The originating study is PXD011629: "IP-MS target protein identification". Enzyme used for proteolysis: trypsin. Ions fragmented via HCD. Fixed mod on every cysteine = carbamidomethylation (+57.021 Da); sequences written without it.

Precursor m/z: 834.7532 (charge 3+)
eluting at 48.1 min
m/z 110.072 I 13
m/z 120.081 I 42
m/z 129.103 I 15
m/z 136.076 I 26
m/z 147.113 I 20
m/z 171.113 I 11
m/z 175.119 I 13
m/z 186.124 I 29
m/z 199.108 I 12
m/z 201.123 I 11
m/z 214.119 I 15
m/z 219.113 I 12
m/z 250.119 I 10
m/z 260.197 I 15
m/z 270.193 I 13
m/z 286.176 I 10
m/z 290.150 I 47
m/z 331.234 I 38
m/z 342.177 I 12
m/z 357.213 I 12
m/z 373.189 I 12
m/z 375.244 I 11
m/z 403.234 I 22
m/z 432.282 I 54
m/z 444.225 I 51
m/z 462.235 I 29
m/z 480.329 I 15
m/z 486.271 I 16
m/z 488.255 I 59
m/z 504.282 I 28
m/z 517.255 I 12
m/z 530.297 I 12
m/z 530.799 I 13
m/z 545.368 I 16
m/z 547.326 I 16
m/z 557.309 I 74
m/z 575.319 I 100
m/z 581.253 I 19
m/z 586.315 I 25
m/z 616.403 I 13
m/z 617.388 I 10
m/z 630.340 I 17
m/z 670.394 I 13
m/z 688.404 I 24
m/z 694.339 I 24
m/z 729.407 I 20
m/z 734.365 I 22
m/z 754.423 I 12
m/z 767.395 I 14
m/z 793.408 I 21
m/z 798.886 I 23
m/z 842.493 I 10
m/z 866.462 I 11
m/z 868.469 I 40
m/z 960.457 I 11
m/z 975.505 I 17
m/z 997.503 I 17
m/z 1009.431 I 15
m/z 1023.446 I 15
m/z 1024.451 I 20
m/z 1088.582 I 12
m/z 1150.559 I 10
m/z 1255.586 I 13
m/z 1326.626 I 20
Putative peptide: RIPIHNEDITYDELVLMM(ox)QR (prob. 50%); alternatively RIPIHNEDITYDELVLM(ox)MQR (prob. 45%)
The peaks do not settle the modification site.
Neutral mass: 2501.238 Da
Interpreted peaks for the leading candidate: 110.072 (imm H), 136.076 (imm Y), 175.119 (y1), 270.193 (b2), 357.213 (b6-H2O^2+), 480.329 (b4), 488.255 (b8^2+), 517.255 (y4-CH4SO), 581.253 (y4), 586.315 (b10-H2O^2+), 617.388 (b5), 630.340 (y5-CH4SO), 694.339 (y5), 729.407 (y6-CH4SO), 734.365 (b12^2+), 793.408 (y6), 798.886 (b13^2+), 842.493 (y7-CH4SO), 975.505 (b8), 1088.582 (b9), 1150.559 (y9)
Looks chimeric with: NVQAEEMVEFSSGLK [z=2] - 147.113 (y1), 214.119 (b2), 260.197 (y2), 342.177 (b3), 767.395 (y7), 866.462 (y8), 997.503 (y9), 1255.586 (y11), 1326.626 (y12)